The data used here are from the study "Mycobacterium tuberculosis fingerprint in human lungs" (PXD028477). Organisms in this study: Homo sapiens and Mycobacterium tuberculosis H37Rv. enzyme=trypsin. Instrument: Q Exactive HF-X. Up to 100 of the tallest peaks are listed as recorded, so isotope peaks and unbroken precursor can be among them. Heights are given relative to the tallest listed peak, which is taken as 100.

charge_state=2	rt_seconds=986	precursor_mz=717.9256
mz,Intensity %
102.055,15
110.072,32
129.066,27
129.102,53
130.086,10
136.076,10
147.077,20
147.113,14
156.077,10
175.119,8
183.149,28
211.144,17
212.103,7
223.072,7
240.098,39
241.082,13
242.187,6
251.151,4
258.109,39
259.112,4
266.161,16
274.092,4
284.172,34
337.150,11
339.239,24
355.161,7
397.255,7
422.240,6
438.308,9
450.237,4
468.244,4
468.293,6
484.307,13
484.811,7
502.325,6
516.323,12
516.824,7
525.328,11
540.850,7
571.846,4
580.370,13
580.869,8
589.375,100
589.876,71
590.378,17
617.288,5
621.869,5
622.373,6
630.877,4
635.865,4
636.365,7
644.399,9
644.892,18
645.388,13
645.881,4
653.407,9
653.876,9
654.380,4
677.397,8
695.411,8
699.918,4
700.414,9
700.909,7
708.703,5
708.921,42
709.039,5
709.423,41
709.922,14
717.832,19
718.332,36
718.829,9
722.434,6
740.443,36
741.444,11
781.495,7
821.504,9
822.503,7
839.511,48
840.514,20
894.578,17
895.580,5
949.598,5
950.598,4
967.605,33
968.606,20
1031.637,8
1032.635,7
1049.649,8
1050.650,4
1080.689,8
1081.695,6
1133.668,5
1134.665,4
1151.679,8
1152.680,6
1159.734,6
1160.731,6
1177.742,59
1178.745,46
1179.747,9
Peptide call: EQPLKVSK(+57.02)ALHK - moderate, 75%
Measured neutral mass: 1433.837 Da
Assignments: a1 = 102.055; imm H = 110.072; y1-H2O = 129.102; y1-NH3 = 130.086; y1 = 147.113; int PL-CO = 183.149; int PL = 211.144; b2-H2O = 240.098; b2-NH3 = 241.082; int LK = 242.187; int LH = 251.151; b2 = 258.109; b2 13C = 259.112; y2-H2O = 266.161; y2 = 284.172; b3-H2O = 337.150; int PLK = 339.239; b3 = 355.161; y3 = 397.255; int PLKV = 438.308; b4-H2O = 450.237; b4 = 468.244; y4 = 468.293; y8++ = 484.307; y8++ 13C = 484.811; y9++ = 540.850; y10-H2O++ = 580.370; y10-H2O++ 13C = 580.869; y10++ = 589.375; y10++ 13C = 589.876; y10++ 13C2 = 590.378; b11-H2O++ = 635.865; b11-NH3++ = 636.365; y11-H2O++ = 644.399; y11-NH3++ = 644.892; y11-NH3++ 13C = 645.388; y5 = 653.407; b6-H2O = 677.397; b6 = 695.411; parent-H2O++ = 708.921; parent-H2O++ 13C = 709.423; parent-H2O++ 13C2 = 709.922; y6-H2O = 722.434; y6 = 740.443; y6 13C = 741.444; y7-H2O = 821.504; y7-H2O 13C = 822.503; y7 = 839.511; y7 13C = 840.514; y8-H2O = 949.598; y8-H2O 13C = 950.598; y8 = 967.605; y8 13C = 968.606; y9 = 1080.689; y9 13C = 1081.695; b10-H2O = 1133.668; b10-H2O 13C = 1134.665; b10 = 1151.679; b10 13C = 1152.680; y10-H2O = 1159.734; y10-H2O 13C = 1160.731; y10 = 1177.742; y10 13C = 1178.745; y10 13C2 = 1179.747